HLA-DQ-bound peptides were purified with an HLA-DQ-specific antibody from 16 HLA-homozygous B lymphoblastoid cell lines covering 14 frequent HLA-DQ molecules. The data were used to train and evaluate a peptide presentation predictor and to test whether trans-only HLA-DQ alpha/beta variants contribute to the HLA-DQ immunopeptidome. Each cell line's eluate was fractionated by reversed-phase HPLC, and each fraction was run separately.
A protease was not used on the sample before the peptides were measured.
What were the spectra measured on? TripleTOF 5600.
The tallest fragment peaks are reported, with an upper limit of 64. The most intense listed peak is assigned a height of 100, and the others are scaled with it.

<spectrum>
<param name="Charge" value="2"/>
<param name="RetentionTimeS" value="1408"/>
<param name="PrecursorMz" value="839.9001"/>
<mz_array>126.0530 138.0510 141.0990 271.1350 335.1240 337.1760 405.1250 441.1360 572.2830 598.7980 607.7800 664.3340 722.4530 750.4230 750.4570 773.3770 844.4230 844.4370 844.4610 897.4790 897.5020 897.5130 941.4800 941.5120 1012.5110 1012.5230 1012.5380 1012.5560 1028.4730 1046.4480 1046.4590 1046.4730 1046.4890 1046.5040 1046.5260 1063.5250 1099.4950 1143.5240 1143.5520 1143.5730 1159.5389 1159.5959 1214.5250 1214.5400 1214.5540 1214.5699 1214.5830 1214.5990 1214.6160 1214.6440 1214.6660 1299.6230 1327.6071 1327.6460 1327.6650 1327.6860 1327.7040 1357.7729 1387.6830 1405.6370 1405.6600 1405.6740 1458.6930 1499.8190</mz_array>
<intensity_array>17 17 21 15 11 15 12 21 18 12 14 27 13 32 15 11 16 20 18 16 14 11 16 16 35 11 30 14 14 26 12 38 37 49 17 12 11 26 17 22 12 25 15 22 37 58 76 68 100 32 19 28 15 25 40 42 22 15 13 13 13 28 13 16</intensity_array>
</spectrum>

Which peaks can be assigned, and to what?
1143.5240 y10+, 1299.6230 y11+ +R, 750.4230 b7+, 897.5020 b8+ +F, 1012.5230 b9+ +D, 1214.5830 b11+ +SD, 607.7800 b11++, 1327.6650 b12+ +L, 664.3340 b12++, 1458.6930 b13+ +M, 598.7980 b11-H2O++, 141.0990 a2+

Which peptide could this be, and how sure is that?
#1 APPNRTIFDSDLMDS	0.99